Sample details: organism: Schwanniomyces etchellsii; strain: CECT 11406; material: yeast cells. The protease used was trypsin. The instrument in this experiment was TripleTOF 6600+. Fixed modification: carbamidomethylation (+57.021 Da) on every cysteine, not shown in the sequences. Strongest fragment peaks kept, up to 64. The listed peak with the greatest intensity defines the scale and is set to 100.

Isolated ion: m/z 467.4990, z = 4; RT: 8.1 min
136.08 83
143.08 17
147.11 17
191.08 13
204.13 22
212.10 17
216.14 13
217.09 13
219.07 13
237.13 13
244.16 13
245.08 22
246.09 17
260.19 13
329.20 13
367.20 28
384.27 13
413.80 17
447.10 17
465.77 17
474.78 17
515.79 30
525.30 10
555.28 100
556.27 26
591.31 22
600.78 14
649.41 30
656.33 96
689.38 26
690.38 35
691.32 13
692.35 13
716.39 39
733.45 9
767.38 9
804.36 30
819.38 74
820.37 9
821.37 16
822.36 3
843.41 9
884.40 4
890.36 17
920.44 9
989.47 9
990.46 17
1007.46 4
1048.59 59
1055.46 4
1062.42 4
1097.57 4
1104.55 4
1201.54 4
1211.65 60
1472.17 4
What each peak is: 147.11 y(1) +K | 204.13 y(2) +G | 367.20 y(3) +Y | 555.28 y(5) +ST | 656.33 y(6) +T | 819.38 y(7) +Y | 920.44 y(8) +T | 1007.46 y(9) +S | 384.27 b(3) +RKV | 649.41 b(6) +PPA | 1048.59 b(10) | 1211.65 b(11) +Y | 989.47 y(9)-18 | 1201.54 y(11)-17 | 600.78 y(11)-18(2+) | 465.77 b(9)-17(2+) | 515.79 b(10)-18(2+) | 212.10 internal PN | 136.08 immonium Y
What it could be:
* RKVPPAPNSTYTSTYGK (99%)
Modified residues: none
Formula: C83H131N23O26
Theoretical neutral mass: 1865.9636 Da
Backbone bonds with an ion: 10 of 16
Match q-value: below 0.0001
Neutral mass: 1865.967 Da